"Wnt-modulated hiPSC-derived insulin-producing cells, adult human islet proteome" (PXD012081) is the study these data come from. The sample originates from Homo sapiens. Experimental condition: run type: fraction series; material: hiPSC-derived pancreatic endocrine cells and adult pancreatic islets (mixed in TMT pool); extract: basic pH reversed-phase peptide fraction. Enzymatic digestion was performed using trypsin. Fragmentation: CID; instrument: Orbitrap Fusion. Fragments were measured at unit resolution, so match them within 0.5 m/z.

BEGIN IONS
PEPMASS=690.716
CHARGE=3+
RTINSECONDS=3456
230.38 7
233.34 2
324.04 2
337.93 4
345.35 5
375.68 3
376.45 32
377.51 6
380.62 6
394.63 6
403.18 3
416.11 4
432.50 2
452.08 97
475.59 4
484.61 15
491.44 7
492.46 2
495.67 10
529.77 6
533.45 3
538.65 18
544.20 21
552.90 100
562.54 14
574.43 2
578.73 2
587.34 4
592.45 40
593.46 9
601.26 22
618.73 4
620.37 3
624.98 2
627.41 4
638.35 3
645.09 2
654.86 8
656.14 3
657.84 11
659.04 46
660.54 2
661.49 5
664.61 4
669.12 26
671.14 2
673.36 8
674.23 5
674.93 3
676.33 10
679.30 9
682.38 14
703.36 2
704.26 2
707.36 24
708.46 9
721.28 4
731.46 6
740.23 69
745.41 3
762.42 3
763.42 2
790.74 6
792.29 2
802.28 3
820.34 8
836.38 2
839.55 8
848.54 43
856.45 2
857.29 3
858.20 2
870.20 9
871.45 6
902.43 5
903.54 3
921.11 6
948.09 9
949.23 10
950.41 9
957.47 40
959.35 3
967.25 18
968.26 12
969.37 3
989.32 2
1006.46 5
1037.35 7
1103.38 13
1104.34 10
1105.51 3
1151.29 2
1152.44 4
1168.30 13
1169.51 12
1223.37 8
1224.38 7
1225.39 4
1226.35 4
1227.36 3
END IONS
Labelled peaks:
y1: 376.45
y1 iso1: 377.51
b4²⁺: 452.08
y6²⁺: 484.61
b5²⁺: 495.67
b1: 587.34
y3: 592.45
y3 iso1: 593.46
b7²⁺: 601.26
b8²⁺: 682.38
y4: 707.36
y4 iso1: 708.46
b9²⁺: 740.23
y5: 870.20
b4: 902.43
b4 iso1: 903.54
y6: 967.25
y6 iso1: 968.26
b6: 1103.38
b6 iso1: 1104.34
y8: 1168.30
Best candidate: [TMT6plex]-K[TMT6plex]SIDSNPYDTDK[TMT6plex] (prob. 0.99)
Molecular formula: C82[13C]12H151N18[15N]3O30
Share of listed intensity explained: 41%
Backbone bonds with an ion: 8 of 11
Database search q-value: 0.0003
From protein: Vesicle-fusing ATPase (NSF, P46459)
Residues: 105-116
Taxon: Homo sapiens
Measured neutral mass: 2069.126 Da
Residues the ladder does not order: S2-D4, T10-D11